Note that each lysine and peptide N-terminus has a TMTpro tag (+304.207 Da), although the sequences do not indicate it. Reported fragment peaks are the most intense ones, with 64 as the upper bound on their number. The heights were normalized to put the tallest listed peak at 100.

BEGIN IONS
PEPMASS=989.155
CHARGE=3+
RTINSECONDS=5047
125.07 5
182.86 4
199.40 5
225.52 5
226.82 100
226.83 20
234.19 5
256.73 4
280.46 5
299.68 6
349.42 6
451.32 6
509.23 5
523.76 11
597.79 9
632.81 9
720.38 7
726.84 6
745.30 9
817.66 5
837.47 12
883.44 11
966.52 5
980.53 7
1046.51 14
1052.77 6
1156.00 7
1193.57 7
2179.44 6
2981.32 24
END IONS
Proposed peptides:
1. TQADYYFAMGEAYALEGNSQK (high, 90%)
PTMs: only the fixed ones
Molecular formula: C120[13C]14H199N27[15N]4O42S
Share of listed intensity explained: 19%
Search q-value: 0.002
Organism: Bdellovibrio bacteriovorus
Peak assignments:
y1	451.32
b4	720.38
y5	837.47
b5	883.44
y6	966.52
b6	1046.51
b7	1193.57

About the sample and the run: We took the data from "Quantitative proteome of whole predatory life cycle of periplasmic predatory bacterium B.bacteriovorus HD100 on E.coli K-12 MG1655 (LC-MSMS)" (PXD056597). The biological material was derived from Bdellovibrio bacteriovorus HD100. Sample details: strain: HD100 and K-12 MG1655; material: cell pellet; genotype: wild type; medium: Ca/HEPES buffer. Peptides were generated by digestion with trypsin. The mass spectrometer used for acquisition was Orbitrap Fusion Lumos.